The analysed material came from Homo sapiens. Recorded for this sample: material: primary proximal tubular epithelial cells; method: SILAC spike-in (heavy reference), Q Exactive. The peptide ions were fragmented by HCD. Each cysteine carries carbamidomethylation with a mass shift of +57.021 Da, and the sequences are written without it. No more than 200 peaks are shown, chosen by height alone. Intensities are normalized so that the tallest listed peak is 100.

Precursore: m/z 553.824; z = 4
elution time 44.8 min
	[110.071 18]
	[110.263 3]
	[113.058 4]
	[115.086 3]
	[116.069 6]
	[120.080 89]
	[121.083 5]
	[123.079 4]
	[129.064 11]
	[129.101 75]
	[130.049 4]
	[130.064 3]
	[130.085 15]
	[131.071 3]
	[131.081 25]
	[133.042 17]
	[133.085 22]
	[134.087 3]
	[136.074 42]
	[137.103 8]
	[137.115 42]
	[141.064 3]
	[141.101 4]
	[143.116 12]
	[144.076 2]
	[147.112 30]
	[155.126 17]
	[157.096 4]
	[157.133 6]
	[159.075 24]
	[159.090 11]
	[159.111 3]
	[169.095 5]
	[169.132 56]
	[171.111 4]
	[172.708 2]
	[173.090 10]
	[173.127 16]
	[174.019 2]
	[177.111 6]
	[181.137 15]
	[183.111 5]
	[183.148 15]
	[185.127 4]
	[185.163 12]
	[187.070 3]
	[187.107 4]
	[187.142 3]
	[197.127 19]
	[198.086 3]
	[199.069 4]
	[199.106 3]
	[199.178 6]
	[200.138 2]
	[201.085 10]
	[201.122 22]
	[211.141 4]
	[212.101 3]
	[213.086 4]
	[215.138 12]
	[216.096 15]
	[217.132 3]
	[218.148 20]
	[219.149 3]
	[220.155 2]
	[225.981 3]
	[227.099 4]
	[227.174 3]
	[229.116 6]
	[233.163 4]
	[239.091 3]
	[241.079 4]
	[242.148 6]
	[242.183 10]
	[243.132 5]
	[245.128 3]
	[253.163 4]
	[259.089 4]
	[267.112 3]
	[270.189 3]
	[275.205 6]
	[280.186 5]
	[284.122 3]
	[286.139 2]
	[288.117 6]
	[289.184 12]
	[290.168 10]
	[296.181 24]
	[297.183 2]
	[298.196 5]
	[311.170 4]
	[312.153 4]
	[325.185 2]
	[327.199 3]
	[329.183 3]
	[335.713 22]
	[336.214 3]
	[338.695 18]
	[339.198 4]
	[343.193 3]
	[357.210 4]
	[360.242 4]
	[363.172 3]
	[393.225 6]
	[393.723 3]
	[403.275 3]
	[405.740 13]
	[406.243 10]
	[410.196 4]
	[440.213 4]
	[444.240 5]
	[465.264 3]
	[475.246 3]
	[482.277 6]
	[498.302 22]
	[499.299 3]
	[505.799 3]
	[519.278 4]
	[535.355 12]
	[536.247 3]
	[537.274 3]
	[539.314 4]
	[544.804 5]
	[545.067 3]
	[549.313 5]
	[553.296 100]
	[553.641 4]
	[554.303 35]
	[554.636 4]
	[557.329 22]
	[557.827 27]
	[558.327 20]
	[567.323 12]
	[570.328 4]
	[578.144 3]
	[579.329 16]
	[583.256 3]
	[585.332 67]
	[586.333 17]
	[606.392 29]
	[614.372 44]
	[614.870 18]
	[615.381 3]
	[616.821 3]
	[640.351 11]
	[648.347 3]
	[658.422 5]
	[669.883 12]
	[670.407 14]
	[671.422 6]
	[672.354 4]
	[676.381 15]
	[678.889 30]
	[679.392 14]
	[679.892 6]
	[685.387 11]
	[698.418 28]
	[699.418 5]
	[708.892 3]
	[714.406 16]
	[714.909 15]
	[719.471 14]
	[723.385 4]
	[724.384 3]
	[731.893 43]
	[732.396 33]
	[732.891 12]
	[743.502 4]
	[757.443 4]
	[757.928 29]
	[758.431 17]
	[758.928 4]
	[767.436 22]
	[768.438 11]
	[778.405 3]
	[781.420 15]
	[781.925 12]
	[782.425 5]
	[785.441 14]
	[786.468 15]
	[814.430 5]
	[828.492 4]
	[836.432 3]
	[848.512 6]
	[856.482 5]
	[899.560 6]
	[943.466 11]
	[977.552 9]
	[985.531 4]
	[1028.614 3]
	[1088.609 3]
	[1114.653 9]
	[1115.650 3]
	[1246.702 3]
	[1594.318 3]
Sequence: IRIDSLSAQ(+0.98)LSQLQKQLAAK, probability 99%
Modified residues: deamidation on Q9
Theoretical neutral mass: 2211.2587 Da
Cleavages seen: 14 of 19
From protein: Prelamin-A/C (LMNA, P02545)
Neutral mass: 2211.267 Da
Order not shown by the fragments: I1-R2, I3-D4, S11-Q12, K15-L17
Interpreted peaks: 129.101 (y(1)-H2O+); 585.332 (b(5)+); 614.372 (y(11)++); 147.112 (y(1)+); 678.889 (y(12)++); 757.928 (y(14)++); 698.418 (b(6)+); 557.827 (y(10)++); 201.122 (y(2)-NH3+); 498.302 (b(4)+); 767.436 (b(7)-H2O+); 218.148 (y(2)+); 558.327 (y(10)++ isotope); 614.870 (y(11)++ isotope); 758.431 (y(14)++ isotope); 586.333 (b(5)+ isotope); 714.406 (y(13)++); 714.909 (y(13)++ isotope); 786.468 (y(7)+); 130.085 (y(1)-NH3+); 785.441 (b(7)+); 679.392 (y(12)++ isotope); 567.323 (b(5)-H2O+); 669.883 (y(12)-H2O++); 289.184 (y(3)+); 768.438 (b(7)-H2O+ isotope); 1114.653 (y(10)+); 393.225 (b(7)++); 288.117 (internal-SAQ(+0.98)); 899.560 (y(8)+); 679.892 (y(12)++ 2nd isotope); 658.422 (y(6)+); 856.482 (b(8)+); 699.418 (b(6)+ isotope); 549.313 (precursor-H2O++++); 985.531 (b(9)+); 758.928 (y(14)++ 2nd isotope); 828.492 (a(8)+); 253.163 (b(2)-NH3+); 1115.650 (y(10)+ isotope); 505.799 (y(9)-NH3++); 219.149 (y(2)+ isotope); 270.189 (b(2)+); 648.347 (b(12)-H2O++); 393.723 (b(7)++ isotope); 200.138 (y(2)-H2O+)